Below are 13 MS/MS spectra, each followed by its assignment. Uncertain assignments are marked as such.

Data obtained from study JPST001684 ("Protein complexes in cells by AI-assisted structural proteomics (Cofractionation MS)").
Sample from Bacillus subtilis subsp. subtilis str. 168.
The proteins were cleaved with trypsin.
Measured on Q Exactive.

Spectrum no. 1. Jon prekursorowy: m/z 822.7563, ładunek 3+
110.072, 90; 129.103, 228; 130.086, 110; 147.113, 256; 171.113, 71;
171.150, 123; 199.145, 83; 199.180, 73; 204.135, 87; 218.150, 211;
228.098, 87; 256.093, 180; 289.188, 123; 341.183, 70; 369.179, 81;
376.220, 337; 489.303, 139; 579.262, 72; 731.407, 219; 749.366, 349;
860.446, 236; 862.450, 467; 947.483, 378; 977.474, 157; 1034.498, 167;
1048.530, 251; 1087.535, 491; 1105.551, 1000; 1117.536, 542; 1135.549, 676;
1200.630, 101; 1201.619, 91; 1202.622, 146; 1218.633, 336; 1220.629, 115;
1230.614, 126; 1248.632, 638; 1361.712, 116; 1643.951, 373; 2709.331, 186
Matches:
1. KGDFMGILN(+0.98)GTIIGTSENQLSAAK | 0.99
Formula: C106H176N28O37S
Precursor mass error: -0.0 ppm
Protein: Protein YloV (yloV, O34751)
Fragment matches: 129.10 y1-H2O, 130.09 y1-NH3, 147.11 y1, 171.11 int GI, 218.15 y2, 289.19 y3, 376.22 y4, 489.30 y5, 579.26 b5, 731.41 y7, 749.37 b7, 860.45 y8, 862.45 b8, 947.48 y9, 977.47 b9, 1034.50 b10, 1048.53 y10, 1087.54 y11-H2O, 1105.55 y11, 1117.54 b11-H2O, 1135.55 b11, 1200.63 y12-H2O, 1201.62 y12-NH3, 1218.63 y12, 1220.63 a12, 1230.61 b12-H2O, 1248.63 b12, 1361.71 b13

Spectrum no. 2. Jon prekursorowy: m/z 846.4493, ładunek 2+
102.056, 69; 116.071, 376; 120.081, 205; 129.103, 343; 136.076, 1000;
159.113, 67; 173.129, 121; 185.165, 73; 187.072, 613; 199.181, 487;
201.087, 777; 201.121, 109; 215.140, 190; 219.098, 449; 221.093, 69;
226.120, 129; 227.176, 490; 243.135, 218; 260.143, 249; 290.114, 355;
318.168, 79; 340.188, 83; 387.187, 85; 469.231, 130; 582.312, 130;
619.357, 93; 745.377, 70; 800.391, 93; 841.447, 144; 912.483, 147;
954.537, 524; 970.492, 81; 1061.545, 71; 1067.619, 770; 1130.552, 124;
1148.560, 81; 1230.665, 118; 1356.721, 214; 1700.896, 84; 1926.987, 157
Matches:
1. IIMKPLEELYGSVE(+14.02)G | 0.40
Fragment matches: 102.06 imm. E, 136.08 imm. Y, 199.18 a2, 201.09 y2-H2O, 215.14 int LE-CO, 219.10 y2, 221.09 int YG, 227.18 b2, 243.14 int LE, 260.14 int MK, 318.17 y3, 340.19 int PLE, 387.19 y4-H2O, 469.23 int PLEE, 582.31 int PLEEL, 745.38 int PLEELY, 954.54 b8, 1067.62 b9, 1356.72 b12-H2O

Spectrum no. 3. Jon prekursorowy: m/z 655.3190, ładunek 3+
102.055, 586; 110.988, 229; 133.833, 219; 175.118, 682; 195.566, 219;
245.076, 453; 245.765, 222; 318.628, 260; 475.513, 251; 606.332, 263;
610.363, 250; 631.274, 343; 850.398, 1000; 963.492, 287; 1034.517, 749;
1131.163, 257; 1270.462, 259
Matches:
1. C[+71.0371]VLDEVEAALDEANVFR | 0.90
Protein: Chromosome partition protein Smc (smc, P51834)
Fragment matches: 102.06 imm. E, 175.12 y1, 245.08 int DE, 606.33 y5, 631.27 b5, 850.40 y7, 963.49 y8, 1034.52 y9

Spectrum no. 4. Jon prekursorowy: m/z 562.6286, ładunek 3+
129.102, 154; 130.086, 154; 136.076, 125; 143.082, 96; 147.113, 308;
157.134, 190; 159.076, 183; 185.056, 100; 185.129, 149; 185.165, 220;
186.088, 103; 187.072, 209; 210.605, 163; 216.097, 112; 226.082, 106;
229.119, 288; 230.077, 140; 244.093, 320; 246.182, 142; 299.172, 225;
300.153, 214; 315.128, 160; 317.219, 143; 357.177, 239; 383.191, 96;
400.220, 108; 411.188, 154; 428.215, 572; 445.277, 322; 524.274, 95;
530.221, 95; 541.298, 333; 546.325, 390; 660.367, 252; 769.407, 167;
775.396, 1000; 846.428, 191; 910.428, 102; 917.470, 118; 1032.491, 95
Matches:
1. LANEILDAAN(+0.98)NTGAAVK | 0.90
2. LANEILDAANN(+0.98)TGAAVK | 0.05
These differ only in where the modification sits.
Formula: C71H120N20O27
Precursor mass error: +0.5 ppm
Protein: Small ribosomal subunit protein uS7 (rpsG, P21469)
Fragment matches (best match): 129.10 y1-H2O, 130.09 y1-NH3, 143.08 int AA, 147.11 y1, 157.13 a2, 159.08 int TG, 185.13 b2, 186.09 int AN, 187.07 int DA, 216.10 int NT, 226.08 int NE-H2O, 229.12 int LD, 230.08 int N(+0.98)N, 244.09 int NE, 246.18 y2, 299.17 b3, 300.15 int LDA, 315.13 int ANE, 317.22 y3, 357.18 int NEI, 400.22 a4, 411.19 b4-NH3, 428.22 b4, 445.28 y5, 524.27 b5-NH3, 541.30 b5, 546.33 y6, 660.37 y7, 769.41 b7, 775.40 y8, 846.43 y9, 917.47 y10, 1032.49 y11

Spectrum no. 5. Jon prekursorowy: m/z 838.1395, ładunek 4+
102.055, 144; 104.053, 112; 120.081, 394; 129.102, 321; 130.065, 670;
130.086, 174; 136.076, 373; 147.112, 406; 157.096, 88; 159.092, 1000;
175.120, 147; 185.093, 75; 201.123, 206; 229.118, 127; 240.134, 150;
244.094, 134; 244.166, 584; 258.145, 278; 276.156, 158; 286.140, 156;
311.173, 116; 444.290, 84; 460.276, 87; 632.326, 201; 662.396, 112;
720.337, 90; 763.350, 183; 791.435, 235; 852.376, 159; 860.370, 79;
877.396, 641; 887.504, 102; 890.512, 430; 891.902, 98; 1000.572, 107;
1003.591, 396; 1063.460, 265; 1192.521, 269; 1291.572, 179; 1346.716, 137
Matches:
1. QRFEAMNWEVLYVEDGNNIEELTAAIEK plus a calcium ion in place of two protons (+37.947 Da), site not determined | 0.40
Fragment matches: 102.06 imm. E, 104.05 imm. M, 120.08 imm. F, 129.10 y1-H2O, 130.09 y1-NH3, 136.08 imm. Y, 147.11 y1, 159.09 imm. W, 201.12 int EV-CO, 229.12 int EV, 258.15 y2-H2O, 276.16 y2, 460.28 y4, 632.33 b5, 720.34 y13++, 763.35 b6, 860.37 b7-NH3, 877.40 b7, 891.90 y16++, 1063.46 b8, 1192.52 b9, 1291.57 b10

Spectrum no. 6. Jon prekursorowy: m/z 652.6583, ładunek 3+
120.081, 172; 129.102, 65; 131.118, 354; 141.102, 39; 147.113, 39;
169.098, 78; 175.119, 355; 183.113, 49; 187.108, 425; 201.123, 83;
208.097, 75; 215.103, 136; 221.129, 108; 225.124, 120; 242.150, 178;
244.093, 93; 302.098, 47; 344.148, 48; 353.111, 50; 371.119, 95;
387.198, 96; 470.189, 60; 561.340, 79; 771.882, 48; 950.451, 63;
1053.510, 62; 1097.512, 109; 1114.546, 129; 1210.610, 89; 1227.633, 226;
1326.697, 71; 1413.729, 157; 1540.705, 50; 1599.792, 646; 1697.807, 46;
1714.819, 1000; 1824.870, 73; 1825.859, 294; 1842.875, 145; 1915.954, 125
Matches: no peptide assigned

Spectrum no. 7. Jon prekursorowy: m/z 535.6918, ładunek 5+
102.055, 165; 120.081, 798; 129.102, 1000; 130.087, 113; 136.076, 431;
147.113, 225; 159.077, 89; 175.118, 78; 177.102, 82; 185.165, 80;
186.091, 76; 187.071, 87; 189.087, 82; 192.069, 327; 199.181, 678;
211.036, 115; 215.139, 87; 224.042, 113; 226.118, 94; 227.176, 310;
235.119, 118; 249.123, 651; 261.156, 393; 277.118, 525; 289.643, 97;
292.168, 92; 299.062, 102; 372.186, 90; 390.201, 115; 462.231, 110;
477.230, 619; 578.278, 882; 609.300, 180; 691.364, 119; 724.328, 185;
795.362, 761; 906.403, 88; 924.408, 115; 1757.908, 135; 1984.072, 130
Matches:
1. IILKKYKPHGVC[+71.0371]LMTGEITSENK picked at isotope +1 | 0.90
Protein: Putative transition state regulator Abh (abh, P39758)
Fragment matches: 102.06 imm. E, 129.10 y1-H2O, 130.09 y1-NH3, 136.08 imm. Y, 147.11 y1, 199.18 a2, 227.18 b2, 261.16 y2, 289.64 y5++, 372.19 y3-H2O, 390.20 y3, 477.23 y4, 578.28 y5, 691.36 y6

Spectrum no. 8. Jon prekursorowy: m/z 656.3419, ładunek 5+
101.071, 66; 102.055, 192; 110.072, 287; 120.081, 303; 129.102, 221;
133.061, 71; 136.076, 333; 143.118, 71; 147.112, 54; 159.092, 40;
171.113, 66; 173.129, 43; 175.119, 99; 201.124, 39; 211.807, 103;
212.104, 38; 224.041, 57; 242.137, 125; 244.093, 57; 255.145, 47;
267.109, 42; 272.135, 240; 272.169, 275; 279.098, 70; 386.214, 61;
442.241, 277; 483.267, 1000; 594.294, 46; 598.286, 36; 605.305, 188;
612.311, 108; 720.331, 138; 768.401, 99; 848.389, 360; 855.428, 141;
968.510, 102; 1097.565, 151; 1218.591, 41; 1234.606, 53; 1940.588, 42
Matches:
1. RN(+0.98)GLYDQVTGILKEEGAVVHELSGVEPNPR | 0.90
Formula: C142H229N41O48
Precursor mass error: -0.2 ppm
Protein: Probable NADH-dependent butanol dehydrogenase 2 (yugK, O05240)
Fragment matches: 101.07 imm. Q, 102.06 imm. E, 110.07 imm. H, 136.08 imm. Y, 143.12 int GL-CO, 171.11 int GL, 173.13 int VT-CO, 175.12 y1, 201.12 int VT, 212.10 int PN, 242.14 y4++, 244.09 int DQ, 255.15 y2-NH3, 267.11 int HE, 272.14 b2, 272.17 y2, 279.10 int YD, 386.21 y3, 442.24 b4, 483.27 y4, 594.29 y5-H2O, 605.31 b5, 612.31 y5, 720.33 b6, 768.40 y7, 848.39 b7, 855.43 y8, 968.51 y9, 1097.57 y10, 1234.61 y11

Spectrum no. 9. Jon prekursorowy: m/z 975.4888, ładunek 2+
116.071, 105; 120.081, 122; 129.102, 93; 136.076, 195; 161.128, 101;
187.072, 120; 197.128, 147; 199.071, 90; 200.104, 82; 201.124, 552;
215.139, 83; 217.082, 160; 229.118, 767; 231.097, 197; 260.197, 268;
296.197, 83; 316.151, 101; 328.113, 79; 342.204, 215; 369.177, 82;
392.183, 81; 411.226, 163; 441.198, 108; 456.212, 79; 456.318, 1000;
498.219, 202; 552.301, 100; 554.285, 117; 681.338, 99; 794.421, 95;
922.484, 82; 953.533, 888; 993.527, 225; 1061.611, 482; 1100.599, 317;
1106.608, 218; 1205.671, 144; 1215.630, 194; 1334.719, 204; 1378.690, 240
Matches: no reliable match

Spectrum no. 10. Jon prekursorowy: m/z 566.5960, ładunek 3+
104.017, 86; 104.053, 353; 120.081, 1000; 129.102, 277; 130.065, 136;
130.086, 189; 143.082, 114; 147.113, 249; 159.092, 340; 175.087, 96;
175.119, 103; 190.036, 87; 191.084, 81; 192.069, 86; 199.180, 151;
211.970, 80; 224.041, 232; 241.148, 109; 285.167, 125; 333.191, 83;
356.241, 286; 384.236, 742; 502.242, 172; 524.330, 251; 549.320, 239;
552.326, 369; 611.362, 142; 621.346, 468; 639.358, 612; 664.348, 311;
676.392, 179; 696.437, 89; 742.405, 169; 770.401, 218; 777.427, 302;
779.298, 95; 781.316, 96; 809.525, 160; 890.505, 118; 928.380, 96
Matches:
1. RQVPASMFDDW(+31.99)WK | 0.80
Fragment matches: 104.05 imm. M, 120.08 imm. F, 129.10 y1-H2O, 130.09 y1-NH3, 147.11 y1, 159.09 imm. W, 241.15 b4++, 285.17 b2, 333.19 y2, 356.24 a3, 384.24 b3, 524.33 a5, 552.33 b5, 611.36 a6, 621.35 b6-H2O, 639.36 b6, 742.41 a7, 770.40 b7, 781.32 y5, 928.38 y6

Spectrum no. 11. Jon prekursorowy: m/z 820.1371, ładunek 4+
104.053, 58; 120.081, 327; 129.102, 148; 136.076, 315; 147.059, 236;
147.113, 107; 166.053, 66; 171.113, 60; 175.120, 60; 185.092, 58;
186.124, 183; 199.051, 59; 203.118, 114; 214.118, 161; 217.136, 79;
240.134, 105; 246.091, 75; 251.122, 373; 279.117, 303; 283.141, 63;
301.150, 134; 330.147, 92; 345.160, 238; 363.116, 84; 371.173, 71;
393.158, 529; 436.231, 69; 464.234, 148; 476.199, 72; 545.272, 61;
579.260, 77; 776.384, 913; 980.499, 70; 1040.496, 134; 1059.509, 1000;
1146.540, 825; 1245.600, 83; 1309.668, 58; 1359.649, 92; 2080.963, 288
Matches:
1. IGC[+71.0371]MIAATTTYPMTSKPEDVFAAMENERK picked at isotope +1 | 0.35
2. IGC[+71.0371]MIAATTTYPMTSKPEDVFAAMEN[+0.9840]ERK | 0.05
3. IGC[+71.0371]MIAATTTYPMTSKPEDVFAAMENER[+0.9840]K | 0.05
Fragment matches (best match): 104.05 imm. M, 120.08 imm. F, 129.10 y1-H2O, 136.08 imm. Y, 147.11 y1, 171.11 b2, 345.16 b3, 476.20 b4, 1040.50 y18++

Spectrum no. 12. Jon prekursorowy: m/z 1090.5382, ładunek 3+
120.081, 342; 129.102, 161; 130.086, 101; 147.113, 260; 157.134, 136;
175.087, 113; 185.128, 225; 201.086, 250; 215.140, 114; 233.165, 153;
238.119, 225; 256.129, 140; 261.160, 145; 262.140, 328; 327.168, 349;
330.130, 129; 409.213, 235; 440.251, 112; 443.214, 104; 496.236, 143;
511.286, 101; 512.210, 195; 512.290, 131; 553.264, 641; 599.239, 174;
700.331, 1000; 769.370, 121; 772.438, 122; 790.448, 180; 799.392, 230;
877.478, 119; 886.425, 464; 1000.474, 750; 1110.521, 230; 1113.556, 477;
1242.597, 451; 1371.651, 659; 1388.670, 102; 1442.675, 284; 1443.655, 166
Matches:
1. LFW(+15.99)TLLSPNGGGEPTGALAEEINSVFGSFDK | 0.70
Fragment matches: 120.08 imm. F, 129.10 y1-H2O, 130.09 y1-NH3, 147.11 y1, 157.13 int AL-CO, 185.13 int AL, 201.09 int AE, 215.14 int TL, 233.17 a2, 238.12 int PTG-H2O, 256.13 int PTG, 261.16 b2, 262.14 y2, 327.17 int PTGA, 330.13 int AEE, 409.21 y3, 440.25 int PTGAL, 443.21 int LAEE, 496.24 y4, 511.29 int PTGALA, 512.21 int PNGGGE, 553.26 y5, 700.33 y6, 769.37 y14-H2O++, 772.44 b6-H2O, 790.45 b6, 799.39 y7, 877.48 b7, 886.43 y8, 1000.47 y9, 1113.56 y10, 1242.60 y11, 1371.65 y12, 1388.67 b13, 1442.68 y13

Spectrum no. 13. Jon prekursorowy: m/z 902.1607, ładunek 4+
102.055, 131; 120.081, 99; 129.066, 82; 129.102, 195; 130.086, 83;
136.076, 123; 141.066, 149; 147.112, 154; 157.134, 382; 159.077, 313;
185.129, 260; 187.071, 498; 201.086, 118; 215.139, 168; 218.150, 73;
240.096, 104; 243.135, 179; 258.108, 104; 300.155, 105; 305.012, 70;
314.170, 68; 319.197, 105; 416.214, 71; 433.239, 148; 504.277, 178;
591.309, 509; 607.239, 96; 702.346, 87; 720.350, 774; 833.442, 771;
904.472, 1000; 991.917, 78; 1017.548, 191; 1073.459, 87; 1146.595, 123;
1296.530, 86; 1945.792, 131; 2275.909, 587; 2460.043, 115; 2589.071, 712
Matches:
1. GEEQYVFADC(+71.04)AINIAPDSQDLAEIAIESANTAK with a calcium ion in place of two protons (+37.947 Da); the site is not settled | 0.40
Fragment matches: 102.06 imm. E, 120.08 imm. F, 129.10 y1-H2O, 130.09 y1-NH3, 136.08 imm. Y, 147.11 y1, 157.13 int AI-CO, 159.08 a2, 185.13 int AI, 187.07 b2, 201.09 int AE, 215.14 int EI-CO, 218.15 y2, 240.10 int EQ-H2O, 243.14 int EI, 258.11 int EQ, 300.16 int DLA, 314.17 int LAE, 319.20 y3, 416.21 y4-NH3, 433.24 y4, 504.28 y5, 591.31 y6, 607.24 b5, 702.35 y7-H2O, 720.35 y7, 833.44 y8, 904.47 y9, 1017.55 y10, 1146.60 y11, 1945.79 b17, 2275.91 b20, 2460.04 b22, 2589.07 b23